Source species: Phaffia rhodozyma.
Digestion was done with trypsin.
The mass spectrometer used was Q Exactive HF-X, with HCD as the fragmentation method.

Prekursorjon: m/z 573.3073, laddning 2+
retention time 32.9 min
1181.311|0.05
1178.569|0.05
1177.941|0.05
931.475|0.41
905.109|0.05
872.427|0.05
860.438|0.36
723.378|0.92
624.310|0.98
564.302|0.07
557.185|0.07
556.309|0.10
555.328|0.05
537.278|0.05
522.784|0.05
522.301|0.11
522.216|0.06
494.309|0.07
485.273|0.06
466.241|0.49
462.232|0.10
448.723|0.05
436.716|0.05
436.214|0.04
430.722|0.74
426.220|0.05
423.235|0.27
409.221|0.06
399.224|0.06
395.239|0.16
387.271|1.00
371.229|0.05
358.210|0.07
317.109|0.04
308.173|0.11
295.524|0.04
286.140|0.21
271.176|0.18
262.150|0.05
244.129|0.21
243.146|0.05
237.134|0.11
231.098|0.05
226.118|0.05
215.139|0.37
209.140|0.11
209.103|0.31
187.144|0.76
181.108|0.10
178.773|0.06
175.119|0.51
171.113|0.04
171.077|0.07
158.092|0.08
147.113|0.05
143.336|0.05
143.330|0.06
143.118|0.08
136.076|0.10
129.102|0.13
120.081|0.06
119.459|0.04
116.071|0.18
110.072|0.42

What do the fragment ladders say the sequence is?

Precursor m/z 573.3073 at 2+ works out to 1144.600 Da neutral mass.

Beginning at water plus a proton (19.018), read the y ions from the C-terminus:
y1 175.119: +156.101 = R
y2 262.150: +87.031 = S
y3 409.221: +147.071 = F
y4 537.278: +128.057 = Q
y5 624.310: +87.032 = S
y6 723.378: +99.068 = V
y7 860.438: +137.060 = H
y8 931.475: +71.037 = A
Taking the last y ion from MH+ leaves 214.13 = possibly L/I + T (order not shown)

b series, read from the N-terminus, beginning at a proton (1.007):
b2 215.139: +214.132 = possibly L/I + T (order not shown)
b4 423.235: +208.096 = possibly A + H (order not shown)
b5 522.301: +99.066 = V

Together the steps give [gap 214.132]AHVSQFSR, with each open stretch written as its mass.

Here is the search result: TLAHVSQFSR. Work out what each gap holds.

TL weighs 214.132, for the gap of 214.132.
The whole peptide comes to 1144.599 Da, against 1144.600 measured.

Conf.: 99%
Fragment assignments: y5 (624.310), y6 (723.378), a2 (187.144), y7++ (430.722), y1 (175.119), y8++ (466.241), imm H (110.072), y8 (931.475), b2 (215.139), y7 (860.438), internal AH (209.103), b4 (423.235), a4 (395.239), internal HV (237.134), b5 (522.301), internal HV-CO (209.140), internal AHV (308.173), internal AH-CO (181.108), internal VSQF (462.232), y1-NH3 (158.092), a5 (494.309), p-H2O++ (564.302), y3 (409.221), imm F (120.081), y4 (537.278), y2 (262.150), y9++ (522.784)